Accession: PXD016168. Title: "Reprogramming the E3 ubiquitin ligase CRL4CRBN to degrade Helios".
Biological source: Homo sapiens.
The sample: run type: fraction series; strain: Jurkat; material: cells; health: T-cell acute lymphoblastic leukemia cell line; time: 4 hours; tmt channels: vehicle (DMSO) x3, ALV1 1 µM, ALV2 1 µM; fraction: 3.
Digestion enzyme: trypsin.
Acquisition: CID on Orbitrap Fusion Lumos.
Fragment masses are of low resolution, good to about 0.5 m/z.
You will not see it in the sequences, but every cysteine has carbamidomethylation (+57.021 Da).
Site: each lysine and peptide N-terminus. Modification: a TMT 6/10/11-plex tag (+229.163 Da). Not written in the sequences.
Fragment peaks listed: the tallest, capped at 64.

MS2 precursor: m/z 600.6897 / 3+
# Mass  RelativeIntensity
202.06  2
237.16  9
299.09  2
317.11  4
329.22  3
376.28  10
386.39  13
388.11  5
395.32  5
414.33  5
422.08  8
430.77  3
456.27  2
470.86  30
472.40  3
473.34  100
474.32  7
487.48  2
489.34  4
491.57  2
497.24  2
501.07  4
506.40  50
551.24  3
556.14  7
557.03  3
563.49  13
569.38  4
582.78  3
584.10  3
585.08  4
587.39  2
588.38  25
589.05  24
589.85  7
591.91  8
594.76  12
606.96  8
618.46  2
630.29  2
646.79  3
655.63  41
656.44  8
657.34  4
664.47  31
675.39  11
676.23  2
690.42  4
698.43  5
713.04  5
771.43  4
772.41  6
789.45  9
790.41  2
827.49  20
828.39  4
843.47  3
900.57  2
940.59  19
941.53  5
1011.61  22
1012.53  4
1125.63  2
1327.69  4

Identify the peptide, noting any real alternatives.
ILLEELANSDPK, firm

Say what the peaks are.
376.28 (y1) | 473.34 (y2) | 237.16 (y2(2+)) | 588.38 (y3) | 675.39 (y4) | 789.45 (y5) | 395.32 (y5(2+)) | 430.77 (y6(2+)) | 569.38 (b3) | 698.43 (b4) | 827.49 (b5) | 940.59 (b6) | 470.86 (b6(2+)) | 1011.61 (b7) | 506.40 (b7(2+)) | 1125.63 (b8) | 563.49 (b8(2+)) | 606.96 (b9(2+)) | 1327.69 (b10) | 664.47 (b10(2+)) | 713.04 (b11(2+)) | 771.43 (y5-H2O) | 772.41 (y5-NH3) | 386.39 (y5-H2O(2+)) | 843.47 (y6-NH3) | 655.63 (b10-H2O(2+)) | 594.76 (precursor-H2O(3+)) | 474.32 (y2 isotope) | 676.23 (y4 isotope) | 790.41 (y5 isotope) | 828.39 (b5 isotope) | 941.53 (b6 isotope) | 1012.53 (b7 isotope)

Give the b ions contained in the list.
b3, b4, b5, b6, b7, b8, b9, b10 and b11.

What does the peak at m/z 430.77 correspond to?
The signal at m/z 430.77 corresponds to y6(2+), namely the last 6 residues (ANSDPK), charge 2+.